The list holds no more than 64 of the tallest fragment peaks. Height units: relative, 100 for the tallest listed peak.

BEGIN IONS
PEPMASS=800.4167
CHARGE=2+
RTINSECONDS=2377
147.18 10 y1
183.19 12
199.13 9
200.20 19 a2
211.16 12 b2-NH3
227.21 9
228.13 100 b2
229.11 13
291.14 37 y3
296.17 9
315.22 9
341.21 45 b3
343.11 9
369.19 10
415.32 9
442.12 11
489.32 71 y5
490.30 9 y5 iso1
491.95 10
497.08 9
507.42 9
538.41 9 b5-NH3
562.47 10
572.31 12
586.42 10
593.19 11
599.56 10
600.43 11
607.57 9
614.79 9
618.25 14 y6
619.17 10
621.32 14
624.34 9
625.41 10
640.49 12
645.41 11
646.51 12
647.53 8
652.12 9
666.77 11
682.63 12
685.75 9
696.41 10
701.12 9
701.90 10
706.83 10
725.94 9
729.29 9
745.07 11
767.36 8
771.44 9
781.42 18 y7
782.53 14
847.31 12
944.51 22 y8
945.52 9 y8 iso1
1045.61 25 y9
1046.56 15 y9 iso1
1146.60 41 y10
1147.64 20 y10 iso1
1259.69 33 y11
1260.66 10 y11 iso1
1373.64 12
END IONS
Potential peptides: {"INILTTYYEPTSGK": 0.99}
Molecular formula: C73H114N16O24
Theoretical neutral mass: 1598.8192 Da
Error: -0.2 ppm
Share of listed intensity explained: 53%
Cleavages seen: 10 of 13
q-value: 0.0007
Neutral mass: 1598.819 Da
Cleavage: one end was not made by the enzyme
Order not fixed by the main ion series: I1-N2, P10-T11, S12-G13

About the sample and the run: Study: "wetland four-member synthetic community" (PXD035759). Sample details: organism: Ruminiclostridium cellulolyticum + Desulfovibrio vulgaris + Methanospirillum hungatei + Methanosaeta concilii; strain: H10 + Hildenborough + JF-1 + GP6; material: cells (quad-culture cell pellet); medium: modified VM medium with 10 g/L cellulose. Proteins were proteolysed with trypsin. For these measurements the instrument was LTQ Orbitrap Elite and fragmentation was done by HCD. Fragment m/z values are accurate only to about 0.5.